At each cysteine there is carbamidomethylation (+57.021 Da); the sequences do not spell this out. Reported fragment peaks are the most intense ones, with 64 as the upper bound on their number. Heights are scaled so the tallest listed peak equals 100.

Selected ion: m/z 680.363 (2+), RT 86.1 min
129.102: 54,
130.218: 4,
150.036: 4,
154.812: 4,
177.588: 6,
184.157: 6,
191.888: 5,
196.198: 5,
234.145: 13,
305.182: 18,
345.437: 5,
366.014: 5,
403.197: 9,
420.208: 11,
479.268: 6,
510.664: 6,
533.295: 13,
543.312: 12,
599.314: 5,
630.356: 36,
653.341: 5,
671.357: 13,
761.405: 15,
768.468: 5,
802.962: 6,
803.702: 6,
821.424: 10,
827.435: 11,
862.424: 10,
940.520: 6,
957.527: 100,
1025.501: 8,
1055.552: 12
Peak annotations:
  234.145 y2
  305.182 y3
  420.208 y4
  533.295 y5
  761.405 y6
  957.527 y8
  479.268 y8++
  543.312 y9++
  403.197 b3
  599.314 b5
  827.435 b6
  940.520 b7
  1055.552 b8
  129.102 y1-H2O
  671.357 precursor-H2O++
ID: (pyro)-QYKPVK(succ)IDASK - confident, 99%
Formula: C62H98N14O20
Calculated mass: 1358.7082 Da
Explained intensity: 69%
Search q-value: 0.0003
From protein: ATP synthase subunit d, mitochondrial (ATP7, P30902)
Protein's organism: Saccharomyces cerevisiae

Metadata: The sample under study is from Saccharomyces cerevisiae. The study maps lysine succinylation of proteins in purified mitochondria of Saccharomyces cerevisiae. Mitoplasts from wild type and an LSC1 deletion strain (succinyl-CoA ligase subunit) were analysed in biological triplicates, with anti-succinyllysine enrichment and a protein background aliquot. Recorded for this sample: material: mitochondria (mitoplasts); genotype: wild type; extract: anti-succinyllysine enrichment. The peptides come from proteins digested with trypsin. Instrument: LTQ Orbitrap Elite, HCD.